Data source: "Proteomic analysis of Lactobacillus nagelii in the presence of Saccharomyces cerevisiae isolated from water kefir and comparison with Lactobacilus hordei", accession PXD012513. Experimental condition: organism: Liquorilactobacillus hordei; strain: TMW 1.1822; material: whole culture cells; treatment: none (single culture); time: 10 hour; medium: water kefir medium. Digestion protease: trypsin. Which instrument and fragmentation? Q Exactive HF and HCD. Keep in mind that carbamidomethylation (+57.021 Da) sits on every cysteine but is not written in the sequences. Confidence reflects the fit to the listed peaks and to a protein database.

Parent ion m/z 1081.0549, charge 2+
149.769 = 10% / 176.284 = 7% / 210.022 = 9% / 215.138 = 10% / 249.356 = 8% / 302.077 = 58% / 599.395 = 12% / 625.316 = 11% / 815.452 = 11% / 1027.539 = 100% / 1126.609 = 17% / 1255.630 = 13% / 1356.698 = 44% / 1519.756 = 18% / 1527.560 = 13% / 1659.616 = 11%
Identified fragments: 815.452 is y7, 1027.539 is y9 +PD, 1126.609 is y10 +V, 1356.698 is y12 +TE, 1519.756 is y13 +Y, 625.316 is b6-NH3, 215.138 is int(LT)
Putative peptide: EALTNLYTEVPDSEPLITR
Estimated confidence: 90%
Runners-up: none
Modified residues: none
Formula: C95H153N23O34
Precursor mass error: +0.1 ppm
Bond coverage: 5 of 18
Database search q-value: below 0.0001
Organism: Liquorilactobacillus hordei
Observed mass: 2160.095 Da
Order not shown by the fragments: E1-L6, T8-E9, P11-D12, S13-R19